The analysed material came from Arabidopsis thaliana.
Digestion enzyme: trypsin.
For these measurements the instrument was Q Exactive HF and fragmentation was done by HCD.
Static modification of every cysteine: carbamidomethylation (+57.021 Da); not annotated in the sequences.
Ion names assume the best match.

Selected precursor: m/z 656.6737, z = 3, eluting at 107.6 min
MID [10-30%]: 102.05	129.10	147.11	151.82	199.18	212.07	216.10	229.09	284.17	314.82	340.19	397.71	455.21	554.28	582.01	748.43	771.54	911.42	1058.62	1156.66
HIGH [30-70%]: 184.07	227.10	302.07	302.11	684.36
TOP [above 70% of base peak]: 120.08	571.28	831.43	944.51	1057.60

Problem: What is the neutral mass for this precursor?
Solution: 1966.999 Da, from (m/z − 1.00728) × 3.

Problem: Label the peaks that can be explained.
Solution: 102.05 is Imm-E | 120.08 is Imm-F | 129.10 is y1-H2O | 147.11 is y1 | 212.07 is b2-NH3 | 227.10 is internal PE | 229.09 is b2 | 284.17 is y2 | 340.19 is internal PEL | 455.21 is internal DPEL | 571.28 is y5 | 684.36 is y6 | 748.43 is y13²⁺ | 831.43 is y7 | 911.42 is b8 | 944.51 is y8 | 1057.60 is y9 | 1156.66 is y10

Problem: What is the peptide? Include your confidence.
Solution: NNEDPELVILFLGETHK (confidence 99%)

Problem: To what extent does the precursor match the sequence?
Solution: Compared with the calculated m/z (656.6739), the error amounts to -0.4 ppm.